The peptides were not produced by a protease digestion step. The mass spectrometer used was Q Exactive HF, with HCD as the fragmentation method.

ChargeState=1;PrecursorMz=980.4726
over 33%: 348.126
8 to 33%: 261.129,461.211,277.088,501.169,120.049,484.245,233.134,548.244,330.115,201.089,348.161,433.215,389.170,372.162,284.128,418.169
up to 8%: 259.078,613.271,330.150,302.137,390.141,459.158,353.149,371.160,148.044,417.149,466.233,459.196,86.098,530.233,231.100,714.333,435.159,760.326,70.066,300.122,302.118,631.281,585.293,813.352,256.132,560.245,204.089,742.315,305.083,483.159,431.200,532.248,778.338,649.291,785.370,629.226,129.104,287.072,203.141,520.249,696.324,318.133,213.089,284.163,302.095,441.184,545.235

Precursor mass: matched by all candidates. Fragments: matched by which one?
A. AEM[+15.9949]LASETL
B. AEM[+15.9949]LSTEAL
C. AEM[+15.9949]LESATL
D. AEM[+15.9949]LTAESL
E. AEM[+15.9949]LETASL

Choice B (AEM[+15.9949]LSTEAL). Count of matched b and y ions: 5 for A, 7 for B, 4 for C, 4 for D and 4 for E.

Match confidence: almost certain
Ions assigned: {"b3": 348.126, "b4": 461.211, "b5-64": 484.245, "b5": 548.244, "b2": 201.089, "int M[+15.9949]LS": 348.161, "a4": 433.215, "int STEA": 389.170, "b3-64": 284.128, "int M[+15.9949]LS-18": 330.150, "int TEA": 302.137, "immonium L/I": 86.098, "b5-18": 530.233, "b7-64": 714.333, "b7-18": 760.326, "int STE-18": 300.122, "b6-18": 631.281, "b6-64": 585.293, "b7": 778.338, "b6": 649.291, "b8-64": 785.370, "y2": 203.141, "a5": 520.249, "int STE": 318.133}